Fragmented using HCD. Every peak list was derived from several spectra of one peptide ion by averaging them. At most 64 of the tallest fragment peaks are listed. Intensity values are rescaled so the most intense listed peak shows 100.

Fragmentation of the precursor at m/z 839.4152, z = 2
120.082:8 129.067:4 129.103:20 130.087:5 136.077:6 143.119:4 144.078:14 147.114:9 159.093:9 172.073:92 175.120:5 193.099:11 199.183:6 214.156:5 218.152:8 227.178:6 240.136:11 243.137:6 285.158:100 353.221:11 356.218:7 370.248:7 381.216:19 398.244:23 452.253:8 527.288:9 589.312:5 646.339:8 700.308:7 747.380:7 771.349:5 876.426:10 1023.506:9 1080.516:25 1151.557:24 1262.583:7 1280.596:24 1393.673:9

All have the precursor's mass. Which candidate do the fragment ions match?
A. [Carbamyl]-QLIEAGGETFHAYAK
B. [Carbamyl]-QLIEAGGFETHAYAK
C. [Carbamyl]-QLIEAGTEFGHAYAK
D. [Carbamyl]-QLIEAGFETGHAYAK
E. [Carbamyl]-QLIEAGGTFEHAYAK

Candidate D: [Carbamyl]-QLIEAGFETGHAYAK.

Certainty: 99%
Fragment annotation: 147.114 is y_1, 218.152 is y_2, 381.216 is y_3, 452.253 is y_4, 589.312 is y_5, 646.339 is y_6, 747.380 is y_7, 876.426 is y_8, 1023.506 is y_9, 1080.516 is y_10, 1151.557 is y_11, 1280.596 is y_12, 1393.673 is y_13, 172.073 is b_1, 285.158 is b_2, 398.244 is b_3, 527.288 is b_4, 129.103 is y_1-H2O, 130.087 is y_1-NH3, 1262.583 is y_12-H2O, 144.078 is a_1, 370.248 is a_3, 129.067 is int. AG, 199.183 is int. LI-CO, 227.178 is int. LI, 243.137 is int. IE, 356.218 is int. LIE, 120.082 is imm F, 136.077 is imm Y